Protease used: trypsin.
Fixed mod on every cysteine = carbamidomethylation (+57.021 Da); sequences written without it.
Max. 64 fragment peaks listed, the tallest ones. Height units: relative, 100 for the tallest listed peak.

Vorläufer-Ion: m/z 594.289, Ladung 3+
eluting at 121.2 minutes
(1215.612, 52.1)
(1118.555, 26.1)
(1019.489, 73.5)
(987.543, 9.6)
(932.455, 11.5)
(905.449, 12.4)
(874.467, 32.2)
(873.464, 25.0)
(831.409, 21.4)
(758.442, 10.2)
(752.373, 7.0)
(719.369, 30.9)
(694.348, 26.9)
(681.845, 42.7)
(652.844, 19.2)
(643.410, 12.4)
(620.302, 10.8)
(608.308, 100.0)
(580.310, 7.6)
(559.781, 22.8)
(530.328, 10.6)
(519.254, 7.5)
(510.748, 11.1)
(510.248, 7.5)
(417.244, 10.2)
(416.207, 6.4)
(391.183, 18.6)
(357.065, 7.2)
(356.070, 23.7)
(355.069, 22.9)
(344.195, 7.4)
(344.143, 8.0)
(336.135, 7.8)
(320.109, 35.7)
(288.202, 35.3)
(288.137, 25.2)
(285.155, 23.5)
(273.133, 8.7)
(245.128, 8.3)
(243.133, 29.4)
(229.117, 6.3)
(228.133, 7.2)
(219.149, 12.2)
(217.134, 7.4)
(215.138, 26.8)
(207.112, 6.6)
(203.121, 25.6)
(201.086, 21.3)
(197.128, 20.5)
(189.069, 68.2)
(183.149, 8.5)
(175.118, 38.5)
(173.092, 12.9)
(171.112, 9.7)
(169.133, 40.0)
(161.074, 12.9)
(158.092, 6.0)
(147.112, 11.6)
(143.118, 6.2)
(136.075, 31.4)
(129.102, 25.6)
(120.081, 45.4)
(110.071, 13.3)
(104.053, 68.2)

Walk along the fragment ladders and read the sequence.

Precursor at m/z 594.289 and 3+, hence neutral mass 1779.845 Da.

y series, C-terminal residue first, counted from water plus a proton (19.018):
y1 175.118: +156.100 = R
y2 288.202: +113.084 = L/I
y3 417.244: +129.042 = E
y4 580.310: +163.066 = Y
y5 694.348: +114.038 = N
y6 831.409: +137.061 = H
y7 932.455: +101.046 = T
y8 1019.489: +87.034 = S
y9 1118.555: +99.066 = V
y10 1215.612: +97.057 = P
Step from the final y ion to the whole peptide (MH+): 565.24 = a gap of unknown composition

b series | from N-terminus | start H+ (1.007):
b2 189.069: +188.062 = perhaps G + M, or S + T (order unknown)
b3 320.109: +131.040 = M

Between the cleavages of b 320.109 and y 1215.612, by the precursor mass: 246.14 = perhaps F + V (order unknown)

These singly charged ions give only part of the sequence: [188.062]M[246.14]PVSTHNYELR. L = Leu or Ile.

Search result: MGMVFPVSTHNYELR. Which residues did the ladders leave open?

The gap of 188.062 is MG, calculated 188.062.
The gap of 246.14 is VF, calculated 246.137.
Whole peptide: calculated 1779.844 Da, measured 1779.845.

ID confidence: 99%
Peaks accounted for: Imm-M (104.053) | Imm-H (110.071) | Imm-F (120.081) | Imm-Y (136.075) | y1-NH3 (158.092) | a2 (161.074) | int PV-CO (169.133) | y1 (175.118) | b2 (189.069) | int PV (197.128) | int EL-CO (215.138) | int FP-CO (217.134) | int EL (243.133) | int FP (245.128) | int GMV (288.137) | y2 (288.202) | b3 (320.109) | int VFP (344.195) | y6++ (416.207) | y3 (417.244) | y8++ (510.248) | y9++ (559.781) | y4 (580.310) | y10++ (608.308) | y11++ (681.845) | y5 (694.348) | y6 (831.409) | y7 (932.455) | y8 (1019.489) | y9 (1118.555) | y10 (1215.612)